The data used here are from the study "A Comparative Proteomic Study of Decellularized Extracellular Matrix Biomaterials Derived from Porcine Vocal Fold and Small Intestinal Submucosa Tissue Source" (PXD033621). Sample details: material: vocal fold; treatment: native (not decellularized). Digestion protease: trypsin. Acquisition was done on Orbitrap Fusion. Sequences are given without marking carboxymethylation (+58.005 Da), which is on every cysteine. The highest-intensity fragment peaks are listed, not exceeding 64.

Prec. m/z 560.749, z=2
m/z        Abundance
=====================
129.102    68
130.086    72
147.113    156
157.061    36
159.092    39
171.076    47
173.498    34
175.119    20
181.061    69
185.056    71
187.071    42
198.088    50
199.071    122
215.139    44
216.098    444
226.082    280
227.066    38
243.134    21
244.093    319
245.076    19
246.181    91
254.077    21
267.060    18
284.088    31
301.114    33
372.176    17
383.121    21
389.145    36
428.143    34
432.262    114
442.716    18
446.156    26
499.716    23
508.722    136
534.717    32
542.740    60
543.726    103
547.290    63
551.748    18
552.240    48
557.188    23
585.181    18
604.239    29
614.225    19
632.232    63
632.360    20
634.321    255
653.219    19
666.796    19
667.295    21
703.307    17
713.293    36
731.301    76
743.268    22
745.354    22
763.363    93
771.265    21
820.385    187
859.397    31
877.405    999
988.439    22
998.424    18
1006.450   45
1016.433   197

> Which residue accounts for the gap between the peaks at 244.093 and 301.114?
Taking the difference yields 57.021, in agreement with glycine (G), residue mass 57.021.

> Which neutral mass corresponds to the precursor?
The m/z less the proton mass (1.00728), all multiplied by 2, is 1119.483 Da.

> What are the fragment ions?
| m/z | ion |
|---|---|
| 877.405 | y8 |
| 216.098 | a2 |
| 244.093 | b2 |
| 226.082 | b2-H2O |
| 634.321 | y5 |
| 820.385 | y7 |
| 147.113 | y1 |
| 432.262 | y3 |
| 763.363 | y6 |
| 246.181 | y2 |
| 130.086 | y1-NH3 |
| 129.102 | y1-H2O |
| 547.290 | y4 |
| 552.240 | prec-NH3++ |
| 1006.450 | y9 |
| 187.071 | internal EG |
| 159.092 | imm. W |
| 227.066 | b2-NH3 |
| 389.145 | internal SDW |
| 301.114 | b3 |
| 859.397 | y8-H2O |
| 284.088 | b3-NH3 |
| 557.188 | b6-NH3 |
| 988.439 | y9-H2O |
| 745.354 | y6-H2O |
| 551.748 | prec-H2O++ |

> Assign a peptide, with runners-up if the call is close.
1. NEGGESDWVK (99%)

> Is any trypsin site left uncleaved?
No missed cleavages.

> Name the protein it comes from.
Titin (A0A480SN35), residues 12954 to 12963; it is shared, with other genes numbering 19.

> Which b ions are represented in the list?
b2 and b3.